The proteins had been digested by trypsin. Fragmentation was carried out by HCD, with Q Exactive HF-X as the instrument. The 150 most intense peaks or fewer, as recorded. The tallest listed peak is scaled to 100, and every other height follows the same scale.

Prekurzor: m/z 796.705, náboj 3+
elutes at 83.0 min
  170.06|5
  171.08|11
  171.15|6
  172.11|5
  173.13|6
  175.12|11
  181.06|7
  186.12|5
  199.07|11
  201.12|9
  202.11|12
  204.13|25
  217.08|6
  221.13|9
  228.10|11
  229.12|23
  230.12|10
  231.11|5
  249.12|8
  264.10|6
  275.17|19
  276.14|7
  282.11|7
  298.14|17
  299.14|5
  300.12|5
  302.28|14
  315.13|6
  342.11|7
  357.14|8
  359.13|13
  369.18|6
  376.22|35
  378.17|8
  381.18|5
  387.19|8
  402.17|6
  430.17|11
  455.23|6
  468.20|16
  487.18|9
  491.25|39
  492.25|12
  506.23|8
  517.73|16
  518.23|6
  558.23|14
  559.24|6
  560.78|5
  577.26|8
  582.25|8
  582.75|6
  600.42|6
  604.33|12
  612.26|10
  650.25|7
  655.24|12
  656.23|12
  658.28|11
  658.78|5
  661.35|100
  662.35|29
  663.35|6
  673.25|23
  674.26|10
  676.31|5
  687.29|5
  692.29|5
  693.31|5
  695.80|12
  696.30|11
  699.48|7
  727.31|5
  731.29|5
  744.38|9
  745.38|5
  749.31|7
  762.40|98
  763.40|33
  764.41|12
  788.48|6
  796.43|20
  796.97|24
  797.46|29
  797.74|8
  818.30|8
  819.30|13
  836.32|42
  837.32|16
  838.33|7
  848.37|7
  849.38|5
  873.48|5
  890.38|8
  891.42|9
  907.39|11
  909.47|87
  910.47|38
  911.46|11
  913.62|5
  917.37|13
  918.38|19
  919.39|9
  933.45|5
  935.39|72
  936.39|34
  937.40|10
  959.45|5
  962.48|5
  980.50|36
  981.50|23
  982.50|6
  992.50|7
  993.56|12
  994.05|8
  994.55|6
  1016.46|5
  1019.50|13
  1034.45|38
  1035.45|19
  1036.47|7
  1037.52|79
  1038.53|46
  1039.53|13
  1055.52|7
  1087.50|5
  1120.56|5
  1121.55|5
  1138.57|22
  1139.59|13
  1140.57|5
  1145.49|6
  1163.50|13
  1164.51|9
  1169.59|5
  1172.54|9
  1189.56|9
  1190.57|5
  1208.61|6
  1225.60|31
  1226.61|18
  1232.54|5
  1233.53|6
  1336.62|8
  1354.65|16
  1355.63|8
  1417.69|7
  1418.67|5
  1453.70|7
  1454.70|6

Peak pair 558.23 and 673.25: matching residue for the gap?
The gap is 115.02, which matches aspartate (D), residue mass 115.03.

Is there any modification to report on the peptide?
No, nothing to report.

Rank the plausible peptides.
WGDAGADYVVESTGAFTGIDTAGK, probability 98%

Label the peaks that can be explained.
y2-H2O 186.12
internal-ES-H2O 199.07
internal-VE-CO 201.12
y2 204.13
internal-ES 217.08
internal-FT-CO 221.13
internal-VE 229.12
internal-TGA 230.12
internal-FT-H2O 231.11
internal-FT 249.12
y3 275.17
internal-GAF 276.14
b3 359.13
y4 376.22
internal-DYV 378.17
internal-TGID 387.19
b4 430.17
y9++ 455.23
y5 491.25
y5 isotope 492.25
b6 558.23
y12-H2O++ 560.78
y6 604.33
b7-H2O 655.24
y7 661.35
y7 isotope 662.35
b7 673.25
b7 isotope 674.26
y8-H2O 744.38
y8 762.40
y8 isotope 763.40
y8 2nd isotope 764.41
b8-H2O 818.30
b8 836.32
a9 907.39
y9 909.47
y9 isotope 910.47
b9-H2O 917.37
b9 935.39
b9 isotope 936.39
b9 2nd isotope 937.40
y10 980.50
y10 isotope 981.50
y10 2nd isotope 982.50
b10-H2O 1016.46
b10 1034.45
b10 isotope 1035.45
y11 1037.52
y11 isotope 1038.53
y11 2nd isotope 1039.53
y12-H2O 1120.56
y12-NH3 1121.55
y12 1138.57
b11-H2O 1145.49
b11 1163.50
b11 isotope 1164.51
y13 1225.60
y13 isotope 1226.61
y14 1354.65
y15 1453.70
y15 isotope 1454.70
Likely also present: QADSPGSNNGTGFLQTLVALKLR (3+), giving y1 175.12, b3 315.13, y5 600.42, y6 699.48, y8 913.62